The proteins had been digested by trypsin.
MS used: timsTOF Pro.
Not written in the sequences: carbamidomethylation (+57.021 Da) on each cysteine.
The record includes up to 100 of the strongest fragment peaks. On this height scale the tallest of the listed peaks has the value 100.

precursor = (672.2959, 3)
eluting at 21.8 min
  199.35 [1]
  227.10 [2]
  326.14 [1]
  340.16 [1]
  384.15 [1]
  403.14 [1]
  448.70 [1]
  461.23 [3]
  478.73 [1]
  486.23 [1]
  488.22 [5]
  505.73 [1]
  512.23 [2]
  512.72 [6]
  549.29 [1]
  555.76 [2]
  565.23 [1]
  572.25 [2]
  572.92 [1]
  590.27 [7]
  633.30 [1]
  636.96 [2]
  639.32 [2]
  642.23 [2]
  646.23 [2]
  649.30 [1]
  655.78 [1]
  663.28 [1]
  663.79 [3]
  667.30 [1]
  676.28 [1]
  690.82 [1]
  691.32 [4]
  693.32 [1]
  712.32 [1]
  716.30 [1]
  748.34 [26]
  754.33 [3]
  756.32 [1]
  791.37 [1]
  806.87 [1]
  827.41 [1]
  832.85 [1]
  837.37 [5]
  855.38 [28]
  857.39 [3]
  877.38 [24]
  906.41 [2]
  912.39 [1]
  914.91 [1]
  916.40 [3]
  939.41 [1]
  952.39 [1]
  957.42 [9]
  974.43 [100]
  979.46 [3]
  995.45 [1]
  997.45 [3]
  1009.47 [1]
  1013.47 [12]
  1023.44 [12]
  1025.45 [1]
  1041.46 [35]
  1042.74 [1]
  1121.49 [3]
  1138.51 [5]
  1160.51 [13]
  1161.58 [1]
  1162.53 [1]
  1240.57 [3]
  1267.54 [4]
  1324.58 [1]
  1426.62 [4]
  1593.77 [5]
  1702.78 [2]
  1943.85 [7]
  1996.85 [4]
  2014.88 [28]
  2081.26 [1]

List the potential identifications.
ADESTHLTWPEGTEGAADK
Conf.: firm
Other possibilities: -

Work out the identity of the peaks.
| m/z | ion |
|---|---|
| 461.23 | y5+ |
| 590.27 | y6+ |
| 691.32 | y7+ |
| 748.34 | y8+ |
| 877.38 | y9+ |
| 974.43 | y10+ |
| 1160.51 | y11+ |
| 806.87 | y15++ |
| 914.91 | y17++ |
| 1943.85 | y18+ |
| 403.14 | b4+ |
| 754.33 | b7+ |
| 855.38 | b8+ |
| 1041.46 | b9+ |
| 1138.51 | b10+ |
| 1267.54 | b11+ |
| 1324.58 | b12+ |
| 957.42 | y10-NH3+ |
| 572.25 | y11-NH3++ |
| 906.41 | y17-NH3++ |
| 837.37 | b8-H2O+ |
| 1023.44 | b9-H2O+ |
| 512.23 | b9-H2O++ |
| 832.85 | b16-H2O++ |
| 2014.88 | precursor+ |
| 227.10 | int PE |
| 326.14 | int STH |

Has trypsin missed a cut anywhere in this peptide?
No missed sites.